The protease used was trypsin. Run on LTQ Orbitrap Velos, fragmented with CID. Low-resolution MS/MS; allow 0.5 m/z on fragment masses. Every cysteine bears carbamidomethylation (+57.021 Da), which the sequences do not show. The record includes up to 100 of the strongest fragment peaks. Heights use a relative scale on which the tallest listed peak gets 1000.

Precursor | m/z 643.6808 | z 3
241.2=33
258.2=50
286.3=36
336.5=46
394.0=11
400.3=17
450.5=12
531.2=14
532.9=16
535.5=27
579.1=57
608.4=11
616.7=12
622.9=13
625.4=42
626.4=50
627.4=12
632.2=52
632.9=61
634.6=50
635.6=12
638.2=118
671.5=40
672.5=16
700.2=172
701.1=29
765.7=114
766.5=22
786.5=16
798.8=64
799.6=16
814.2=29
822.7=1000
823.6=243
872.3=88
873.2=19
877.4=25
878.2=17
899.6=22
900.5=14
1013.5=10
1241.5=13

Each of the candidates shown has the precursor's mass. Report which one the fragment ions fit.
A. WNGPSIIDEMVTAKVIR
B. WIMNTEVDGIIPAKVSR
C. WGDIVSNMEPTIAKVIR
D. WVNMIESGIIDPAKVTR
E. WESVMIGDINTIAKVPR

D, WVNMIESGIIDPAKVTR.

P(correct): 0.99
Peak labels: 286.3 b2; 336.5 y6++; 535.5 y10++; 579.1 y11++; 626.4 b5-H2O; 627.4 b5-H2O isotope; 634.6 y12-H2O++; 671.5 y6; 672.5 y6 isotope; 700.2 y13++; 765.7 y14++; 822.7 y15++; 872.3 y16++; 899.6 y8; 900.5 y8 isotope